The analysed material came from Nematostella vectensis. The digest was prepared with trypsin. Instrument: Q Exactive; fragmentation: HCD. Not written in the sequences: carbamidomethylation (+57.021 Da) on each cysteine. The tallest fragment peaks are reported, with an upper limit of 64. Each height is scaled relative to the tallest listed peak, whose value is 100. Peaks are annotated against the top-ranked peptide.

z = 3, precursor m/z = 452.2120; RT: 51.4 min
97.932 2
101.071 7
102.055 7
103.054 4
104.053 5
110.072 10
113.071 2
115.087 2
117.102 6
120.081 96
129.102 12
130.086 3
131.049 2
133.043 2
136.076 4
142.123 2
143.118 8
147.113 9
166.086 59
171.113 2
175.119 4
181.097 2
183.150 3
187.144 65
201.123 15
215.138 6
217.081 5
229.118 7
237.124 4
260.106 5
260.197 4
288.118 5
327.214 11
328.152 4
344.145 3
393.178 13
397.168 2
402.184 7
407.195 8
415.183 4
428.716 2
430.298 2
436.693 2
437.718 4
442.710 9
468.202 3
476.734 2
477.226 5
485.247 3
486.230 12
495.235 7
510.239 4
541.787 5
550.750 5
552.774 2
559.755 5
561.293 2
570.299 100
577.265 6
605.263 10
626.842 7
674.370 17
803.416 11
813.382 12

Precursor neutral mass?
Taking the proton mass 1.00728 off the m/z and then multiplying by 3 gives 1353.614 Da.

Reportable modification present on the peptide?
The answer is no.

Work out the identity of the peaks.
166.086 = y1, 237.124 = y2, 260.106 = b2, 397.168 = b3, 468.202 = b4, 605.263 = b5, 402.184 = b7++, 495.235 = b9++, 559.755 = b10++, 393.178 = b7-H2O++, 442.710 = b8-H2O++, 486.230 = b9-H2O++, 550.750 = b10-H2O++, 577.265 = a5, 288.118 = SEA internal, 102.055 = Imm-E, 110.072 = Imm-H, 120.081 = Imm-F, 133.043 = Imm-C(cam)

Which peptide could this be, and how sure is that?
VCHAHPTVSEAF
P(correct): 99%

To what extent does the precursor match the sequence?
Theoretical m/z = 452.2118, thus error = +0.4 ppm.

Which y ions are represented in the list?
y1 and y2.

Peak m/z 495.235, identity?
m/z 495.235 corresponds to b9++, i.e. the first 9 residues (VCHAHPTVS), charge 2+.